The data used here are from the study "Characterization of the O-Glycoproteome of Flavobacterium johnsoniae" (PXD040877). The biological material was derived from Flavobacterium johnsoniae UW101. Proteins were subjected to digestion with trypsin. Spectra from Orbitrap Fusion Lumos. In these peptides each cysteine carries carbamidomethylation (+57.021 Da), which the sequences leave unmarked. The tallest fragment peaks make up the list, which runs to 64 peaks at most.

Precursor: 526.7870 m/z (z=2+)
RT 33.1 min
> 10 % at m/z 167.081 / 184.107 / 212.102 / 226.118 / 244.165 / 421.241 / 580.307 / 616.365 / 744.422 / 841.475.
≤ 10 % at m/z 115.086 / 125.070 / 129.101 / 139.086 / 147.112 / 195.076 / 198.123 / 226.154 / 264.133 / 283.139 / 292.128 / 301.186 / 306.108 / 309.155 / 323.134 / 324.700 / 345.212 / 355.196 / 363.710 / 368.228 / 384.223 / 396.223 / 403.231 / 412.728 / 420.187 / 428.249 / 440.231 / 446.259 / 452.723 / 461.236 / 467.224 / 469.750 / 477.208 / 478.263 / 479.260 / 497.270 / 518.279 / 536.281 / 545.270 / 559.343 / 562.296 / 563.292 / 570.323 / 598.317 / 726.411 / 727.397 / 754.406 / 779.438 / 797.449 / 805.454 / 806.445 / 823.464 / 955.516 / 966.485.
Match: PNPQGLTTPK [99%]
Formula: C46H77N13O15
Theoretical neutral mass: 1051.5662 Da
Precursor mass error: -6.4 ppm
Matched intensity: 78%
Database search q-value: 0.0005
Protein match: Serine hydroxymethyltransferase (glyA, A5FEF4)
Protein positions: 239-248
Organism: Flavobacterium johnsoniae
Measured neutral mass: 1051.559 Da
Order not fixed by the main ion series: none
Ion assignments:
- 147.11: y1
- 244.17: y2
- 345.21: y3
- 446.26: y4
- 559.34: y5
- 616.37: y6
- 744.42: y7
- 841.48: y8
- 421.24: y8 2+
- 955.52: y9
- 478.26: y9 2+
- 212.10: b2
- 309.16: b3
- 129.10: y1-H2O
- 226.15: y2-H2O
- 428.25: y4-H2O
- 726.41: y7-H2O
- 727.40: y7-NH3
- 363.71: y7-H2O 2+
- 823.46: y8-H2O
- 412.73: y8-NH3 2+
- 469.75: y9-NH3 2+
- 195.08: b2-NH3
- 292.13: b3-NH3
- 420.19: b4-NH3
- 477.21: b5-NH3
- 184.11: a2
- 518.28: precursor-NH3 2+
- 198.12: int(PQ-CO)
- 226.12: int(PQ)
- 283.14: int(PQG)
- 396.22: int(PQGL)
- 497.27: int(PQGLT)
- 598.32: int(PQGLTT)